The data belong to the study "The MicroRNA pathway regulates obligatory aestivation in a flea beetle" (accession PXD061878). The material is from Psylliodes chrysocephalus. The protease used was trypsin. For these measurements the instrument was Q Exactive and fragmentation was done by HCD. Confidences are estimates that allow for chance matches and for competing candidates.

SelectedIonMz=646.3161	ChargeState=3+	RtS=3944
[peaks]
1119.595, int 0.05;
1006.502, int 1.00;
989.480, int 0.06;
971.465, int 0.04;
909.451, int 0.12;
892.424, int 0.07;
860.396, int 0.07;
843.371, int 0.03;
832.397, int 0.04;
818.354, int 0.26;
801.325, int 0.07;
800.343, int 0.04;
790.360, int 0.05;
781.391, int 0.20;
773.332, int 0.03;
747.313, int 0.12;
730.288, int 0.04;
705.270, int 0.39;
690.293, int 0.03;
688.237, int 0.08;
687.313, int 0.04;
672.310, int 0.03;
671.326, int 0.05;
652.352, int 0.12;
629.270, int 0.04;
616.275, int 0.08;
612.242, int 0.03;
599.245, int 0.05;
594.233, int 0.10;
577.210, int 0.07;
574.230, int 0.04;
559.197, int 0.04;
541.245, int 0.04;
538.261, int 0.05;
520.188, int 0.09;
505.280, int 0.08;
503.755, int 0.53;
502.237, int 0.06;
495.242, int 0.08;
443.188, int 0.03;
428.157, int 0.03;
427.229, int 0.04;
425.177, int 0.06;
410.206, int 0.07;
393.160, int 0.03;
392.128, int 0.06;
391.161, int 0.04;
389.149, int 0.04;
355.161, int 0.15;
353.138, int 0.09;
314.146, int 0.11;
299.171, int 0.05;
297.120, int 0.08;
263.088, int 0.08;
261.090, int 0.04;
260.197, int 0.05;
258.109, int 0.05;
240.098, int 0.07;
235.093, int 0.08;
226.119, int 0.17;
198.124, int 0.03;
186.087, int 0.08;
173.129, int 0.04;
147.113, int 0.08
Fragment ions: 147.11 (y1 +K), 260.20 (y2 +L), 505.28 (y4 +NM), 652.35 (y5 +F), 781.39 (y6 +E), 909.45 (y7 +Q), 1006.50 (y8 +P), 503.76 (y8^2+), 1119.60 (y9 +L), 263.09 (b2 +MM), 392.13 (b3 +E), 520.19 (b4 +Q), 577.21 (b5 +G), 705.27 (b6 +Q), 818.35 (b7 +I), 892.42 (y7-NH3), 989.48 (y8-NH3), 495.24 (y8-NH3^2+), 559.20 (b5-H2O), 688.24 (b6-NH3), 800.34 (b7-H2O), 801.33 (b7-NH3), 235.09 (a2), 790.36 (a7), 186.09 (int. QG), 198.12 (int. PQ-CO), 226.12 (int. PQ), 240.10 (int. EQ-H2O), 258.11 (int. EQ), 261.09 (int. ME), 299.17 (int. GQI), 314.15 (int. QGQ), 355.16 (int. PQE), 389.15 (int. MEQ), 391.16 (int. EFN), 393.16 (int. FNM), 427.23 (int. QGQI), 443.19 (int. EQGQ), 616.28 (int. PQEFN), 747.31 (int. PQEFNM)
Top hit: MMEQGQILPQEFNMLK, 0.99
Modified residues: none; Chemical formula: C84H137N21O25S3; Error: +0.4 ppm; Intensity explained: 81%; Bonds covered: 13 of 15; From protein: Uncharacterized protein (PSYICH_LOCUS1754, A0A9P0CJC7); Neutral mass: 1935.926 Da